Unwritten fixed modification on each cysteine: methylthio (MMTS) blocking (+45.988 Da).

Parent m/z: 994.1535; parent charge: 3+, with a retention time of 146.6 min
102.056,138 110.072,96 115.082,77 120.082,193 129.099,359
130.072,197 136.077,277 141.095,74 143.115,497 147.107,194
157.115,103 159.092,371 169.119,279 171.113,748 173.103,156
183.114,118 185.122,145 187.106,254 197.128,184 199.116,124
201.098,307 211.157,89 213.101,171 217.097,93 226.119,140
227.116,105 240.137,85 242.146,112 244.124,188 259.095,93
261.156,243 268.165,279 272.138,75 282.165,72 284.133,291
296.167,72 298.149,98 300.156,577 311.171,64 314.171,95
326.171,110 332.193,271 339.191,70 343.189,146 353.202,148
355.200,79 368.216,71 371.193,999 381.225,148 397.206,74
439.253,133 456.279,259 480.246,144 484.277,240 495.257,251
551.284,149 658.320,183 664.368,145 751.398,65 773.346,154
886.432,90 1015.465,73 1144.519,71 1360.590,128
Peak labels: {"261.156": "y2+", "332.193": "y3+", "495.257": "y4+", "658.320": "y5+", "773.346": "y6+", "886.432": "y7+", "1015.465": "y8+", "1144.519": "y9+", "1360.590": "y11+", "171.113": "b2+", "300.156": "b3+", "371.193": "b4+", "484.277": "b5+", "456.279": "a5+", "197.128": "internal PV", "259.095": "internal EE", "268.165": "internal APV", "314.171": "internal LEA", "326.171": "internal IPD", "397.206": "internal AIPD", "480.246": "internal PDAPV", "551.284": "internal PDAPVA", "102.056": "Imm-E", "136.077": "Imm-Y", "159.092": "Imm-W"}
Likeliest peptide: GLEAIPDAPVALSSWLSEEELDYYANK
Posterior probability: 50%
Competing matches: GLEALPDAPVALSSWLSEEELDYYANK (confidence 50%)
The sequence fits with Ile and with Leu.
Neutral mass: 2979.439 Da

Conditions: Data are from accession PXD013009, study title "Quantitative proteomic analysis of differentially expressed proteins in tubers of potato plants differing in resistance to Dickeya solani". The sample derives from Solanum tuberosum. Experimental condition: material: tuber tissue. Enzymatic digestion was performed using trypsin. Which instrument? Q Exactive.